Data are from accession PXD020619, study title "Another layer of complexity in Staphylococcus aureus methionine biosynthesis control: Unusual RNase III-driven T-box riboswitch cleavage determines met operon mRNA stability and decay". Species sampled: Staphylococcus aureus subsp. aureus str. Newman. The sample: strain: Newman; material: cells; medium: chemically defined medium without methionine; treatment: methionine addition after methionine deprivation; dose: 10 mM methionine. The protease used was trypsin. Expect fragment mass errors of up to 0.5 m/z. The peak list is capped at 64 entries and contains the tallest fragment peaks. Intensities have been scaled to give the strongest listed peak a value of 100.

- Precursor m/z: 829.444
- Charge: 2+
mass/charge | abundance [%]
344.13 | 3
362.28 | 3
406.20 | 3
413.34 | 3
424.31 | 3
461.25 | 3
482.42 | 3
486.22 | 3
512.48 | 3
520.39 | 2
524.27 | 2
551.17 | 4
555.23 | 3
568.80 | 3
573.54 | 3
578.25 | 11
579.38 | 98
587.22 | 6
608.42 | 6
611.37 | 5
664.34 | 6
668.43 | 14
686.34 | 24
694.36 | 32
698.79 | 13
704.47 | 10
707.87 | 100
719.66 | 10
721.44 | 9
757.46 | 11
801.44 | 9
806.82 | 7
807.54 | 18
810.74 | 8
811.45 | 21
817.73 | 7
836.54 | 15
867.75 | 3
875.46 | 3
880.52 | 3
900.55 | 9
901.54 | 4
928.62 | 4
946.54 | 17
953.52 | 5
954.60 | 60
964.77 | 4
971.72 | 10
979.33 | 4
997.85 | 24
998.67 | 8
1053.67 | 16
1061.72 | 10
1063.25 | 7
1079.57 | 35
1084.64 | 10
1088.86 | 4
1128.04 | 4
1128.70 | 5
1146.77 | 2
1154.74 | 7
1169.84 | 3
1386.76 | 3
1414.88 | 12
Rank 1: GSVPYTVFIDPPLSR[+10.0083], probability 99%
Modifications: a heavy SILAC label on R15 | Molecular formula: C71[13C]6H118N14[15N]4O22 | Calculated mass: 1656.8751 Da | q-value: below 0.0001 | Protein match: Pyridine nucleotide-disulfide oxidoreductase (NWMN_0557, A0A0H3KB76) | Residues: 327-341 | Precursor neutral mass: 1656.873 Da | Order not shown by the fragments: G1-S2, P4-Y5, P12-L13, S14-R15
Identified fragments:
| m/z | ion |
|---|---|
| 482.42 | y4 |
| 486.22 | b5-H2O |
| 579.38 | y5 |
| 686.34 | b7-H2O |
| 694.36 | y6 |
| 704.47 | b7 |
| 707.87 | y12++ |
| 757.46 | y13++ |
| 807.54 | y7 |
| 946.54 | b9-H2O |
| 954.60 | y8 |
| 1053.67 | y9 |
| 1061.72 | b10-H2O |
| 1079.57 | b10 |
| 1154.74 | y10 |
| 1386.76 | b13 |
| 1414.88 | y12 |